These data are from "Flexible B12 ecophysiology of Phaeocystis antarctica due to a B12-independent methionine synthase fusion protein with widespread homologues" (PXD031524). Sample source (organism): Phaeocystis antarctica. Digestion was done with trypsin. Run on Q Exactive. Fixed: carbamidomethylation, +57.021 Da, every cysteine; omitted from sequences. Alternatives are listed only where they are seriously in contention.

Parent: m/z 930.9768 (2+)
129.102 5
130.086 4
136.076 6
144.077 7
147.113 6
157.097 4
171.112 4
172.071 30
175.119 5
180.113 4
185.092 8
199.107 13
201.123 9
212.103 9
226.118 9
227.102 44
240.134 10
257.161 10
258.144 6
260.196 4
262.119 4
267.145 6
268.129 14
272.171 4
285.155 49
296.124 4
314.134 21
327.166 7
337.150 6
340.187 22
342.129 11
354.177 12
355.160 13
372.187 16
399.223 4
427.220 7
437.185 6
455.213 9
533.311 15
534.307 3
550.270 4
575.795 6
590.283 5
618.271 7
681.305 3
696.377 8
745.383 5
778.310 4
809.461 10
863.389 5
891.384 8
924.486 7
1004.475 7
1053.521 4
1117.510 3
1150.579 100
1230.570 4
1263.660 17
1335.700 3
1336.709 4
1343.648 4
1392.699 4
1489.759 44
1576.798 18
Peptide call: NGLSPELPEDLYCLIK
How sure: almost certain, 99%
Other contenders: none
Mods: only the fixed ones
Chemical formula: C83H133N19O27S
Monoisotopic mass: 1859.9339 Da
Error: +2.8 ppm
Matched intensity: 85%
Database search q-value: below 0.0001
Protein's organism: Phaeocystis antarctica
Neutral mass: 1859.939 Da
Stretches of unproven order: N1-G2, C13-L14
Assigned peaks: 1150.579 is y9; 285.155 is b3; 227.102 is internal PE; 1489.759 is y12; 172.071 is b2; 340.187 is internal PEL; 314.134 is internal SPE; 1576.798 is y13; 1263.660 is y10; 372.187 is b4; 533.311 is y4; 268.129 is b3-NH3; 355.160 is b4-NH3; 199.107 is internal PE-CO; 354.177 is b4-H2O; 342.129 is internal PED; 240.134 is internal GLS-H2O; 809.461 is y6; 257.161 is a3; 455.213 is internal LPED; 201.123 is internal LS; 696.377 is y5; 185.092 is internal SP; 427.220 is internal LSPE; 924.486 is y7; 144.077 is a2; 136.076 is imm. Y; 258.144 is internal GLS; 267.145 is b3-H2O; 147.113 is y1; 575.795 is y9^2+; 437.185 is internal LYC; 745.383 is y12^2+; 129.102 is y1-H2O; 1392.699 is y11; 157.097 is internal SP-CO; 550.270 is internal LYCL; 260.196 is y2; 778.310 is internal PEDLYC; 296.124 is internal SPE-H2O; 171.112 is internal GL; 130.086 is y1-NH3; 1053.521 is y8; 681.305 is internal PELPED